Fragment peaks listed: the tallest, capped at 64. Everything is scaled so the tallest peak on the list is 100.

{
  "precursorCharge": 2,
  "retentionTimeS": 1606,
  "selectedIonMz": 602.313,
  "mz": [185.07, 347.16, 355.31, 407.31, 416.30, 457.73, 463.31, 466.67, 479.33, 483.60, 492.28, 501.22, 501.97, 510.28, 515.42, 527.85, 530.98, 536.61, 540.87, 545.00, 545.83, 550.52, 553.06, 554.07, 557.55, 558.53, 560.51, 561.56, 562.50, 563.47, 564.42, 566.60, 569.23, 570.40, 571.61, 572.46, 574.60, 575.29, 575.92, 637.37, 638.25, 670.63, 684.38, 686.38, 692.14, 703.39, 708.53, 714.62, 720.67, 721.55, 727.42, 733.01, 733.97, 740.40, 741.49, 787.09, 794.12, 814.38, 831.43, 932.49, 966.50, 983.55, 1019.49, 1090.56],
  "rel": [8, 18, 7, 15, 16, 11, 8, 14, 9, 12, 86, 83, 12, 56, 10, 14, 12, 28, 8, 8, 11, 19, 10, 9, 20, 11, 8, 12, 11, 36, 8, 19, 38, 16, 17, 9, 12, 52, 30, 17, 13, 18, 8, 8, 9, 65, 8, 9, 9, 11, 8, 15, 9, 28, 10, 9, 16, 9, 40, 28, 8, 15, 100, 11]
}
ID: LASTQQS[Formyl]LAEK (very likely)
Modified residues: formylation on S7 | Elemental formula: C50H86N14O20 | Monoisotopic mass: 1202.6143 Da | Intensity explained: 41% | Backbone bonds with an ion: 7 of 10 | Precursor neutral mass: 1202.611 Da
Interpreted peaks: 347.16 = y3, 575.29 = y5, 703.39 = y6, 831.43 = y7, 416.30 = y7 2+, 932.49 = y8, 1019.49 = y9, 510.28 = y9 2+, 1090.56 = y10, 545.83 = y10 2+, 185.07 = b2, 501.22 = b5, 686.38 = y6-NH3, 814.38 = y7-NH3, 355.31 = b4-H2O, 727.42 = b7-NH3

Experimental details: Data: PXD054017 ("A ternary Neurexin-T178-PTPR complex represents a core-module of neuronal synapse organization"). Species in the dataset: Mus musculus and Rattus norvegicus. Peptides were generated by digestion with trypsin. The data were collected using CID fragmentation. Fragment tolerance: 0.5 m/z.